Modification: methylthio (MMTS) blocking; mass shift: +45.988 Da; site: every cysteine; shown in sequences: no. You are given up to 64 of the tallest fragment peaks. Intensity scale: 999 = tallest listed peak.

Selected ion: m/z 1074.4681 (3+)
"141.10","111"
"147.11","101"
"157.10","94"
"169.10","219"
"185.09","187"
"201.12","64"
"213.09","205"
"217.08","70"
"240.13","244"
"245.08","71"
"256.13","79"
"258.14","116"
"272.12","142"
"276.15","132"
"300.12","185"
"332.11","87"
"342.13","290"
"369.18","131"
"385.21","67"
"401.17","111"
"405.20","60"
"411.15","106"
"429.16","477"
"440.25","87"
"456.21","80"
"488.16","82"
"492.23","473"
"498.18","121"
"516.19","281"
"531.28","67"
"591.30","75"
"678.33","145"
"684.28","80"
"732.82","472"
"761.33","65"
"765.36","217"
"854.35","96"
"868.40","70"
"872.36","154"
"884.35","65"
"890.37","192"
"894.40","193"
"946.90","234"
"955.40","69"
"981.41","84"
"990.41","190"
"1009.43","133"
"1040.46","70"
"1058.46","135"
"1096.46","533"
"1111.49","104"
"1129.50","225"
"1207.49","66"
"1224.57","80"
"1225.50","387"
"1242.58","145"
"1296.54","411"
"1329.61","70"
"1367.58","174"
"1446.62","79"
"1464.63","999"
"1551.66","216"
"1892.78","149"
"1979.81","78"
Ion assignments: 141.10: internal PA-CO | 147.11: y1 | 169.10: internal PA | 185.09: b2-H2O | 201.12: internal SL | 213.09: internal PD | 217.08: internal ES | 240.13: internal PAA | 245.08: internal DE | 256.13: internal SPA | 258.14: y2-H2O | 272.12: b3-H2O | 276.15: y2 | 300.12: internal SPD | 332.11: internal DES | 342.13: internal DEP | 369.18: internal EPAA | 385.21: b4-H2O | 405.20: y3 | 429.16: internal SPDE | 440.25: internal PAAIS | 456.21: internal PAAES | 488.16: internal QDDE | 492.23: y4 | 531.28: b5 | 591.30: y5 | 678.33: y6 | 732.82: y14^2 | 761.33: b7 | 765.36: y7 | 872.36: b8-H2O | 890.37: b8 | 894.40: y8 | 946.90: y18^2 | 981.41: y19-H2O^2 | 990.41: y19^2 | 1009.43: y9 | 1058.46: b10 | 1096.46: y10 | 1111.49: b11-H2O | 1129.50: b11 | 1207.49: y11-H2O | 1224.57: b12-H2O | 1225.50: y11 | 1242.58: b12 | 1296.54: y12 | 1329.61: b13 | 1367.58: y13 | 1446.62: y14-H2O | 1464.63: y14 | 1551.66: y15 | 1892.78: y18 | 1979.81: y19
Top hit: TTSLQDDEPAAISPDESPAAESDESSVSEEK
Certainty: 0.99
Molecular formula: C130H205N33O62
Calculated monoisotopic mass: 3220.3903 Da
Mass error: -2.4 ppm
Explained intensity: 89%
Cleavages seen: 22 of 30
From protein: Uncharacterized protein (MARPO_0081s0068, A0A2R6WKH0)
Neutral mass: 3220.382 Da

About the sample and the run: This sample is of Marchantia polymorpha origin. Proteins were cut into peptides with trypsin. Precursors were fragmented using HCD; instrument: Orbitrap Exploris 480.